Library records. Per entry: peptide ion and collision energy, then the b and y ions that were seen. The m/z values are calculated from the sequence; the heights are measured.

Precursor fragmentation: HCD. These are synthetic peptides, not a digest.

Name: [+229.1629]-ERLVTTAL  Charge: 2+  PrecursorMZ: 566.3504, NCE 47
132.102(100%) [y1]
203.139(56%) [y2]
304.187(3%) [y3]
359.213(62%) [b1]
364.237(26%) [b4++]
414.761(26%) [b5++]
465.285(26%) [b6++]
500.803(9%) [b7++]
515.314(44%) [b2]
628.398(15%) [b3]
727.466(12%) [b4]
773.488(12%) [y7]
828.514(9%) [b5]
929.562(9%) [b6]

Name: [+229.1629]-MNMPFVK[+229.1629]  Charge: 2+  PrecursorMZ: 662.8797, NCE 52
361.211(91%) [b1]
376.276(47%) [y1]
475.254(100%) [b2]
475.344(15%) [y2]
606.294(15%) [b3]
622.413(6%) [y3]
703.347(2%) [b4]
719.465(7%) [y4]
850.415(1%) [b5]

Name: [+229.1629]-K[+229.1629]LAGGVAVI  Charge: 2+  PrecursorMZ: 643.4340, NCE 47
132.102(3%) [y1]
231.170(4%) [y2]
414.789(23%) [b4++]
443.300(100%) [b5++]
492.834(37%) [b6++]
528.352(14%) [b7++]
587.428(12%) [b1]
700.512(5%) [b2]
771.549(4%) [b3]
828.571(6%) [b4]
885.592(19%) [b5]
984.661(6%) [b6]
1055.698(2%) [b7]

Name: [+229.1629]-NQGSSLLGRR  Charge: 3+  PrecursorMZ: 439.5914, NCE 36
175.119(100%) [y1]
194.624(3%) [y3++]
251.166(11%) [y4++]
307.708(11%) [y5++]
331.220(3%) [y2]
344.213(27%) [b1]
351.224(5%) [y6++]
388.242(31%) [y3]
394.741(7%) [y7++]
423.251(8%) [y8++]
472.272(17%) [b2]
487.281(10%) [y9++]
501.326(30%) [y4]
529.293(39%) [b3]
571.828(24%) [b9++]
614.410(5%) [y5]
616.325(35%) [b4]
701.442(7%) [y6]
703.357(65%) [b5]
788.474(10%) [y7]
816.441(22%) [b6]
845.495(3%) [y8]
929.525(4%) [b7]
986.547(3%) [b8]